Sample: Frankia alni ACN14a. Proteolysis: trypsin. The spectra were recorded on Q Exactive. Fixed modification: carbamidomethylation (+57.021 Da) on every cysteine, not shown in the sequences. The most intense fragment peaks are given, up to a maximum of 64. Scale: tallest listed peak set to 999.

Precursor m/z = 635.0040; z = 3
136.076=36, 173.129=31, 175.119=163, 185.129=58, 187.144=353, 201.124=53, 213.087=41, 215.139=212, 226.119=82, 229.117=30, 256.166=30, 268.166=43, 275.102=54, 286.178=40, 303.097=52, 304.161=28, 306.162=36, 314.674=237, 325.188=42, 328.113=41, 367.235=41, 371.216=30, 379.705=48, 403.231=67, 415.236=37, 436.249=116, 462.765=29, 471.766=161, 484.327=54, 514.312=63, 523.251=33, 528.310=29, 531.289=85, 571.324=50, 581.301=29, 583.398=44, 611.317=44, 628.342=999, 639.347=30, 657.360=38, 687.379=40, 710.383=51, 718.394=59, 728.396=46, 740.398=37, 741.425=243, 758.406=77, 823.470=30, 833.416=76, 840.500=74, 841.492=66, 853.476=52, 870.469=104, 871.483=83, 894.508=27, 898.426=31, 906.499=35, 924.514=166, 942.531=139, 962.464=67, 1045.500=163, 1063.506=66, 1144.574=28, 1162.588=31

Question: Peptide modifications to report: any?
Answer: No, nothing to report.

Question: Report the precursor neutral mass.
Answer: It comes to 1901.990 Da, via (m/z − 1.00728) × 3.

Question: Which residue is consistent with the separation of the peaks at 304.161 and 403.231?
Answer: The gap is 99.070, which matches valine (V), residue mass 99.068.

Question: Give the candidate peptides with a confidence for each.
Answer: FPGIVGFDETVLPQVER - very high

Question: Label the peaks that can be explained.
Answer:
- 173.129: int(TV-CO)
- 175.119: y1+
- 201.124: int(TV)
- 226.119: int(PQ)
- 229.117: int(VE)
- 268.166: int(PGI)
- 304.161: y2+
- 306.162: y5-NH3++
- 314.674: y5++
- 325.188: int(PQV)
- 367.235: int(PGIV)
- 371.216: y6++
- 403.231: y3+
- 415.236: b4+
- 462.765: y8-NH3++
- 531.289: y4+
- 571.324: b6+
- 611.317: y5-NH3+
- 628.342: y5+
- 718.394: b7+
- 741.425: y6+
- 823.470: y7-NH3+
- 833.416: b8+
- 840.500: y7+
- 924.514: y8-NH3+
- 962.464: b9+
- 1045.500: b10-H2O+
- 1063.506: b10+
- 1144.574: b11-H2O+
- 1162.588: b11+

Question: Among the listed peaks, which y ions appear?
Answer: y1, y2, y3, y4, y5, y6 and y7.

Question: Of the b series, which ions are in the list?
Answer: b4, b6, b7, b8, b9, b10 and b11.

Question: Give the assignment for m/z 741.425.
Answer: The ion at m/z 741.425 is y6+, corresponding to the last 6 residues (LPQVER), charge 1+.

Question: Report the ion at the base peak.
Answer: The ion y5+ accounts for m/z 628.342: the last 5 residues (PQVER), charge 1+.